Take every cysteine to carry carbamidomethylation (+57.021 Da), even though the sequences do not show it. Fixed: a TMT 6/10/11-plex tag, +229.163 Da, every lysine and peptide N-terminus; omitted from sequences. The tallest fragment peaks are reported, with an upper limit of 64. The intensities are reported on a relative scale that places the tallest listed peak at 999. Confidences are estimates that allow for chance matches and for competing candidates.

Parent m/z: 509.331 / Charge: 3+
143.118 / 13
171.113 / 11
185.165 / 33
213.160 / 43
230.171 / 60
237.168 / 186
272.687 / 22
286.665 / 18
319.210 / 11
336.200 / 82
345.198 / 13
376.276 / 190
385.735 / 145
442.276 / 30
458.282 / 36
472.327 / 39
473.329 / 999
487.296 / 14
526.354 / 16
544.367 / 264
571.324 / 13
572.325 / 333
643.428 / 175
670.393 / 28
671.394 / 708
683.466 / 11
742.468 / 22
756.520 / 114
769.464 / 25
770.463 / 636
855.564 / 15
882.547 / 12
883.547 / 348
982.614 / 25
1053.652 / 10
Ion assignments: 376.28 y(1) +K, 473.33 y(2) +P, 237.17 y(2)++, 544.37 y(3) +A, 272.69 y(3)++, 756.52 y(5) +LV, 345.20 b(1) +D, 458.28 b(2) +I, 572.33 b(3) +N, 671.39 b(4) +V, 770.46 b(5) +V, 883.55 b(6) +L, 982.61 b(7) +V, 1053.65 b(8) +A, 526.35 y(3)-H2O, 742.47 a(5), 143.12 internal VA-CO, 171.11 internal VA, 185.17 internal VL-CO, 213.16 internal VL, 230.17 intact tag
Proposed peptide: DINVVLVAPK [99%]
Molecular formula: C65[13C]8H126N14[15N]2O18
Theoretical neutral mass: 1524.9645 Da
Bond coverage: 9 of 9
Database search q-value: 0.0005
Protein match: Acetohydroxy-acid reductoisomerase (CHLRE_10g434750v5, A8IAT4)
Residues: 199-208
Residues whose order the peaks leave open: none

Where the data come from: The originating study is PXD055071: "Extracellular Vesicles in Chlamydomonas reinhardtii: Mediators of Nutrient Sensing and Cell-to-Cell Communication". Sample species: Chlamydomonas reinhardtii. The sample: material: extracellular vesicles from culture medium. Proteolytic enzyme: trypsin. Fragment spectra were generated by HCD and measured on Orbitrap Fusion.